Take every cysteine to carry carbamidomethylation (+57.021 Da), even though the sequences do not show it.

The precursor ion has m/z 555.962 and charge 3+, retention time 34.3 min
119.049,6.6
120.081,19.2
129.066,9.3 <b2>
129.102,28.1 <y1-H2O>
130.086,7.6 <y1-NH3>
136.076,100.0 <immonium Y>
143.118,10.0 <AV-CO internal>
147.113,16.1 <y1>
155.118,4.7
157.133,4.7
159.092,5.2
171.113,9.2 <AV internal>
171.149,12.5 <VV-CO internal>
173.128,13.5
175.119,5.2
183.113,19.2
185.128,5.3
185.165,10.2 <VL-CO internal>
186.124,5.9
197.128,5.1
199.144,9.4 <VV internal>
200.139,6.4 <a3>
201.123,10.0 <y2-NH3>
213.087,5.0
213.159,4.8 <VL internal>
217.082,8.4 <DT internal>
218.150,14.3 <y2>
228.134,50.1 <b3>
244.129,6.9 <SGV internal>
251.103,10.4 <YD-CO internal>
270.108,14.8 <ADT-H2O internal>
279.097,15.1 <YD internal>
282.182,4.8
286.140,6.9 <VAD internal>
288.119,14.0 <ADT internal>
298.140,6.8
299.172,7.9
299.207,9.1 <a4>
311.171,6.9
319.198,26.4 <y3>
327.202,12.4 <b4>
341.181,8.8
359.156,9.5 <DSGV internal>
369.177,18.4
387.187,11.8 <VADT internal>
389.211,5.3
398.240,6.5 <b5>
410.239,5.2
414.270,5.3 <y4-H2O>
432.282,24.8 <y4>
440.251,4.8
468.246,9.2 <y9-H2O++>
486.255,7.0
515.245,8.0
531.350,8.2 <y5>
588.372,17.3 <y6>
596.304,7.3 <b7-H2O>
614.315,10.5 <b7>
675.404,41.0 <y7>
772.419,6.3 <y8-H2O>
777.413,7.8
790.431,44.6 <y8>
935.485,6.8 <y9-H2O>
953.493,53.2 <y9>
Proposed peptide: GAVVADTVYDSGVLTAK
Estimated confidence: 99%
Could also be: nothing close
Calculated mass: 1664.8621 Da; Backbone bonds with an ion: 14 of 16; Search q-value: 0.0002; From protein: MTP tail tube protein (RIL182_00990, C7G633); Precursor neutral mass: 1664.864 Da

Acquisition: The biological source of the sample is Roseburia intestinalis L1-82. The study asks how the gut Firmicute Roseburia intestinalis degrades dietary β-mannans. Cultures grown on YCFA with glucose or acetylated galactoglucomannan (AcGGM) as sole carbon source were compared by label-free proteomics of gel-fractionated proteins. Sample conditions: strain: L1-82; genome: PRJNA30005; medium: YCFA with 0.5% acetylated galactoglucomannan; time: mid-exponential phase. Digestion of the proteins employed trypsin. How were the spectra acquired? On Q Exactive, using HCD.